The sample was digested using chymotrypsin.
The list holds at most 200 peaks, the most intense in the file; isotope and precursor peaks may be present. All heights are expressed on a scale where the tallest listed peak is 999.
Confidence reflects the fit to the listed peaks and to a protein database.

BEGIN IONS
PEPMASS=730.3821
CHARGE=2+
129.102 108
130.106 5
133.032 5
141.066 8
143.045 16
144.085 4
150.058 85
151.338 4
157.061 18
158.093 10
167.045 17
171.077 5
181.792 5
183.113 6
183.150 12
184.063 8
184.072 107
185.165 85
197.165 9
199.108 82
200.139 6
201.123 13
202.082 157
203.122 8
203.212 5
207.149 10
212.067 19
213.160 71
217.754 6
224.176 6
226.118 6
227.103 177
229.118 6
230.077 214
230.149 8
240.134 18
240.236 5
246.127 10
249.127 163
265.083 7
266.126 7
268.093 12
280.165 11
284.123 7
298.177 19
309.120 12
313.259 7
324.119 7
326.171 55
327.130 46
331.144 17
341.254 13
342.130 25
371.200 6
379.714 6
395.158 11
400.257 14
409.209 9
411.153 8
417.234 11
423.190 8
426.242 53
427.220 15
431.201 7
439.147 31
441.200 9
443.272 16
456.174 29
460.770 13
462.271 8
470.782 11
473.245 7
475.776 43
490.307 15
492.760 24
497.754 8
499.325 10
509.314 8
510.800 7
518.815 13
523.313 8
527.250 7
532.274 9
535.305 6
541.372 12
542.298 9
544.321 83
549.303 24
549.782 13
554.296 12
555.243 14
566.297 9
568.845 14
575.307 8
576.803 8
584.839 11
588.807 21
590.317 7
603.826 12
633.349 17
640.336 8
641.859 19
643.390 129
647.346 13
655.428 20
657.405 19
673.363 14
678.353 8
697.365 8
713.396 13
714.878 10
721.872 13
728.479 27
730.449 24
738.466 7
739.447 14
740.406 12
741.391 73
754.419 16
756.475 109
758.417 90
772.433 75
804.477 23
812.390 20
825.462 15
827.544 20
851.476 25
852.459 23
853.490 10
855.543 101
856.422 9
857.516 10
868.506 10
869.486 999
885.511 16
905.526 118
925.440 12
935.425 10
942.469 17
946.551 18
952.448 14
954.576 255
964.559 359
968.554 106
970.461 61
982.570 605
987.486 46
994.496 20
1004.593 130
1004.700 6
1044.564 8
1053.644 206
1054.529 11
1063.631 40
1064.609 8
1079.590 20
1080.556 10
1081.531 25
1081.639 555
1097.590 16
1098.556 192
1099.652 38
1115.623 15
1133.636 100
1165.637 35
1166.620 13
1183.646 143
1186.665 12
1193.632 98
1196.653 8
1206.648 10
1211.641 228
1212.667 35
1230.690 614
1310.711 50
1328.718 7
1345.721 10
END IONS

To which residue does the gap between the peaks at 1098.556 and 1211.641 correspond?
Gap: 113.085 | Match: leucine or isoleucine (L/I) | Residue mass: 113.084

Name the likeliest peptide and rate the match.
NDPEVTRGTKIVM
Certainty: 99%

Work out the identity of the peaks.
150.058 -> y_1 | 202.082 -> a_2 | 212.067 -> b_2-H2O | 230.077 -> b_2 | 249.127 -> y_2 | 309.120 -> b_3-H2O | 324.119 -> int(DPE-H2O) | 326.171 -> int(PEV) | 327.130 -> b_3 | 341.254 -> int(KIV) | 342.130 -> int(DPE) | 400.257 -> int(GTKI) | 427.220 -> int(PEVT) | 439.147 -> b_4-NH3 | 441.200 -> int(DPEV) | 443.272 -> int(RGTK) | 456.174 -> b_4 | 490.307 -> y_4 | 527.250 -> a_5 | 549.782 -> b_10^2 | 555.243 -> b_5 | 647.346 -> b_12-NH3^2 | 673.363 -> y_12^2 | 721.872 -> precursor-NH3^2 | 804.477 -> y_7 | 812.390 -> b_7 | 905.526 -> y_8 | 942.469 -> a_9 | 952.448 -> b_9-H2O | 970.461 -> b_9 | 1004.593 -> y_9 | 1081.531 -> b_10-NH3 | 1098.556 -> b_10 | 1115.623 -> y_10-H2O | 1133.636 -> y_10 | 1183.646 -> a_11 | 1193.632 -> b_11-H2O | 1211.641 -> b_11 | 1230.690 -> y_11 | 1310.711 -> b_12 | 1345.721 -> y_12

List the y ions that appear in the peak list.
y1, y2, y4, y7, y8, y9, y10, y11 and y12.

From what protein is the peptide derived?
Heat shock protein 90 (hsp-90, Q18688), residues 164 to 176.

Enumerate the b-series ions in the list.
b2, b3, b4, b5, b7, b9, b10, b11 and b12.

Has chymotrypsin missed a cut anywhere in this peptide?
None present.